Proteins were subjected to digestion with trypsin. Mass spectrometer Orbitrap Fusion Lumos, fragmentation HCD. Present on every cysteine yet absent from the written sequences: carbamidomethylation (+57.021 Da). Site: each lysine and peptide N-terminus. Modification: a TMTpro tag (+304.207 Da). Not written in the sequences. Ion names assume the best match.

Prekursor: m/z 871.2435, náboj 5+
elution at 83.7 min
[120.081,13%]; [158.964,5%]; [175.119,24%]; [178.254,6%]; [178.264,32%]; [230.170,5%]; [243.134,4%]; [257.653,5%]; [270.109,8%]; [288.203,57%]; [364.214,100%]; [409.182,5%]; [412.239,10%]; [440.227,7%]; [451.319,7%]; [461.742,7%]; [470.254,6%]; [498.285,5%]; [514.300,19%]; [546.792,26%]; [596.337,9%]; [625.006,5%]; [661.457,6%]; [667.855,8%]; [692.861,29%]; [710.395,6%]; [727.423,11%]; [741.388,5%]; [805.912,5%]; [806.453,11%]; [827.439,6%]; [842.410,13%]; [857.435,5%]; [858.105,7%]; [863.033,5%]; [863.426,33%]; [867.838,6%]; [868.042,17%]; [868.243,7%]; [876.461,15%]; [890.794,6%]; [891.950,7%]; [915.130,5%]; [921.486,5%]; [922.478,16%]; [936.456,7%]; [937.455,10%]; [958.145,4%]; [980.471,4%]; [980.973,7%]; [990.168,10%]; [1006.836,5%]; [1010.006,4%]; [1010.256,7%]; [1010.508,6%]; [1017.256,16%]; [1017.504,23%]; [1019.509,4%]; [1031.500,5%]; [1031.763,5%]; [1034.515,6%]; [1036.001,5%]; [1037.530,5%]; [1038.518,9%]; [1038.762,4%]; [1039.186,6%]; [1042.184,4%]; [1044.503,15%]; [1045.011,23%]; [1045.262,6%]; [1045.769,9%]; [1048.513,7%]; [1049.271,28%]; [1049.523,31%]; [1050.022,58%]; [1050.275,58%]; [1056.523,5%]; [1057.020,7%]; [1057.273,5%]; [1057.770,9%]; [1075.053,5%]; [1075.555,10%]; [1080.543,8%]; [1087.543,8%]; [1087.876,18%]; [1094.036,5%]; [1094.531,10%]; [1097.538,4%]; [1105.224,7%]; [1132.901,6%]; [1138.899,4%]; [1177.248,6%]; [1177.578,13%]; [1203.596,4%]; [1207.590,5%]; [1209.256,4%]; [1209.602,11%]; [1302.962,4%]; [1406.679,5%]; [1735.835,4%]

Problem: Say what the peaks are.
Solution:
120.081  Imm-F
175.119  y1+
243.134  int LE
257.653  y4++
270.109  int PGD
288.203  y2+
364.214  y6++
412.239  b5++
440.227  int GRPE
461.742  y8-NH3++
470.254  y8++
514.300  y4+
546.792  b8++
596.337  b3+
667.855  b10++
692.861  y13++
710.395  y6-NH3+
727.423  y6+
741.388  b11++
805.912  b12++
806.453  b5-NH3+
827.439  y23+++
842.410  y16++
857.435  b20+++
863.426  b13++
867.838  precursor-NH3^5
868.042  precursor-NH3^5 iso1
868.243  precursor-NH3^5 iso2
876.461  y24+++
891.950  y17++
921.486  y8-H2O+
922.478  y8-NH3+
980.471  b15++
980.973  b15++ iso1
990.168  b24+++
1006.836  y27+++
1036.001  b16-NH3++
1044.503  b16++
1045.011  b16++ iso1
1075.053  y20-NH3++
1075.555  b8-NH3+
1080.543  y10-NH3+
1087.543  y29+++
1087.876  y29+++ iso1
1094.036  b17++
1094.531  b17++ iso1
1177.248  y32+++
1177.578  y32+++ iso1
1207.590  b19++
1209.256  b31+++

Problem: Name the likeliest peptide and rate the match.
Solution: SGFARPGDLEFEDFSQVINRVPSDSSLGTPDGRPELR
Estimated probability: 99%
Lower-ranked matches: n/a

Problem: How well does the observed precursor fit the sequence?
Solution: Compared with the calculated m/z (871.2432), the error amounts to +0.4 ppm.

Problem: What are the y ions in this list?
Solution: y1, y2, y4, y6, y8, y13, y16, y17, y23, y24, y27, y29 and y32.

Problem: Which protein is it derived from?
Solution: Cdc42-interacting protein 4 (Trip10, Q8CJ53), residues 274 to 310.